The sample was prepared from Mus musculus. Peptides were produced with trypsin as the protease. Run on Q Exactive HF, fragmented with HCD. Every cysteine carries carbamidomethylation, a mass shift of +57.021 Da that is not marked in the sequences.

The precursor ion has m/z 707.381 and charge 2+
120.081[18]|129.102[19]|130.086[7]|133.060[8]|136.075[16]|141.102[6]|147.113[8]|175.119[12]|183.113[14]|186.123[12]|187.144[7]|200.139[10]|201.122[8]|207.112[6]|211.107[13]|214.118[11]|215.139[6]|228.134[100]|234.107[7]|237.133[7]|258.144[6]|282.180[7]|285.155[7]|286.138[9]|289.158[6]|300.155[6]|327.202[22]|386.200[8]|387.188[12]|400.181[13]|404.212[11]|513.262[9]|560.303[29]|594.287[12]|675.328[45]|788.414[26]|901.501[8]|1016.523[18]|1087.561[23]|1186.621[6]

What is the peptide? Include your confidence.
  INVADIIN[Deamidated]GVQEK: 99%

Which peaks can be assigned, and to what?
| m/z | ion |
|---|---|
| 129.10 | y1-H2O |
| 130.09 | y1-NH3 |
| 147.11 | y1 |
| 186.12 | int(NV-CO) |
| 200.14 | a2 |
| 211.11 | b2-NH3 |
| 214.12 | int(NV) |
| 228.13 | b2 |
| 258.14 | y2-H2O |
| 285.16 | int(NVA) |
| 286.14 | int(VAD) |
| 300.16 | int(ADI) |
| 327.20 | b3 |
| 386.20 | y3-H2O |
| 387.19 | y3-NH3 |
| 400.18 | int(NVAD) |
| 404.21 | y3 |
| 513.26 | b5 |
| 560.30 | y5 |
| 675.33 | y6 |
| 788.41 | y7 |
| 901.50 | y8 |
| 1016.52 | y9 |
| 1087.56 | y10 |
| 1186.62 | y11 |

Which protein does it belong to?
Alpha-1,6-mannosylglycoprotein 6-beta-N-acetylglucosaminyltransferase A (Mgat5, Q8R4G6), residues 131 to 143.

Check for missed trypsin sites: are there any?
No.